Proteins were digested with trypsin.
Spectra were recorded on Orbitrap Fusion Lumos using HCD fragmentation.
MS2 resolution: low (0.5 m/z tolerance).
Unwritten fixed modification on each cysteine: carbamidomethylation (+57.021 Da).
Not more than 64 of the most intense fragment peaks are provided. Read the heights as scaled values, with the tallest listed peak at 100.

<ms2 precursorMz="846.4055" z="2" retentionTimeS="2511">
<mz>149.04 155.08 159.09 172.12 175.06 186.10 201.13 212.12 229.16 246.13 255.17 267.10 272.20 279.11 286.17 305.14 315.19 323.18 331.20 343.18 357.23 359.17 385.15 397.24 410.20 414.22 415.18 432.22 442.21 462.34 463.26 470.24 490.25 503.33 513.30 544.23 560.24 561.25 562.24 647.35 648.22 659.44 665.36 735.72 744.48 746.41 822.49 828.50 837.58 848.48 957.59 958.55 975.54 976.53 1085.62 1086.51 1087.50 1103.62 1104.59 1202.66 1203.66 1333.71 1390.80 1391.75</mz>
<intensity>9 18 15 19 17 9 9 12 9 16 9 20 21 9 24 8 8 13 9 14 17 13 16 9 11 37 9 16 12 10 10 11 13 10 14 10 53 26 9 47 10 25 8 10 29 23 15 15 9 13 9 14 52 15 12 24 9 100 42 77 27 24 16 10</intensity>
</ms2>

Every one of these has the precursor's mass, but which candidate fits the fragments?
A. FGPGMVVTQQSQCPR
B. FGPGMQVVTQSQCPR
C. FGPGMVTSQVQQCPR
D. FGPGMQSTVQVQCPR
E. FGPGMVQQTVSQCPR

Candidate E, FGPGMVQQTVSQCPR. Matched b and y ions: 12 for A, 12 for B, 11 for C, 11 for D and 14 for E.

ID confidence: 99%
Fragment annotation:
175.06	y1
255.17	y2-NH3
272.20	y2
331.20	a4
359.17	b4
414.22	y3-H2O
432.22	y3
462.34	a5
490.25	b5
560.24	y4
561.25	y4 M+1
647.35	y5
648.22	y5 M+1
744.48	y13++
746.41	y6
828.50	b8-NH3
837.58	precursor-H2O++
975.54	y8
976.53	y8 M+1
1086.51	y9-NH3
1087.50	y9-NH3 M+1
1103.62	y9
1104.59	y9 M+1
1202.66	y10
1203.66	y10 M+1
1333.71	y11
1390.80	y12
1391.75	y12 M+1